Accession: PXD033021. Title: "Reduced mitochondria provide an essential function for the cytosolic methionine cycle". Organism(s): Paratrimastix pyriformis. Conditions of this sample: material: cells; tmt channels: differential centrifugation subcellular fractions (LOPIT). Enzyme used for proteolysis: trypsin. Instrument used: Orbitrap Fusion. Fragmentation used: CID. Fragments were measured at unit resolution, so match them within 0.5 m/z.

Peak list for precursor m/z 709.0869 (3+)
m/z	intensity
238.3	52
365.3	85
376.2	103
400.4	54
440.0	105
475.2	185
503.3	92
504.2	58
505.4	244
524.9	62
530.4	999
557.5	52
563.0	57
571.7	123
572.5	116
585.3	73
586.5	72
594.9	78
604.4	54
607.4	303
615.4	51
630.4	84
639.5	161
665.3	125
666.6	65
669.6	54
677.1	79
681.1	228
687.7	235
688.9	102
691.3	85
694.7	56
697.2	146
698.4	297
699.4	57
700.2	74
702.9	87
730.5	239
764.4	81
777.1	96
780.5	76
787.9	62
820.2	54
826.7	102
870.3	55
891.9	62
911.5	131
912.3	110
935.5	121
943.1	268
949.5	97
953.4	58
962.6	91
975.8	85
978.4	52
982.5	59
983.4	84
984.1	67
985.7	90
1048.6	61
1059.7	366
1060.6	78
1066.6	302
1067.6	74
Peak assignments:
- y9, 962.6
- y10, 1059.7
- y10^2+, 530.4
- y12^2+, 630.4
- b4, 585.3
- b5, 698.4
- b8, 953.4
- b9, 1066.6
- y3-H2O, 365.3
- y6-NH3, 607.4
- b8-H2O, 935.5
- b9-H2O, 1048.6
- b9-H2O^2+, 524.9
- b5 isotope, 699.4
- y10 isotope, 1060.6
- b9 isotope, 1067.6
Suggested sequence: [TMT6plex]-AQGVLPASLPPQLAAVAHR (prob. 90%)
Modified residues: a TMT 6/10/11-plex tag on the N-terminus; Formula: C93[13C]4H162N27[15N]O25; Cleavages seen: 6 of 18; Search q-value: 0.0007; Protein match: Spectrin beta chain (PAPYR_6314, A0ABQ8UGY5)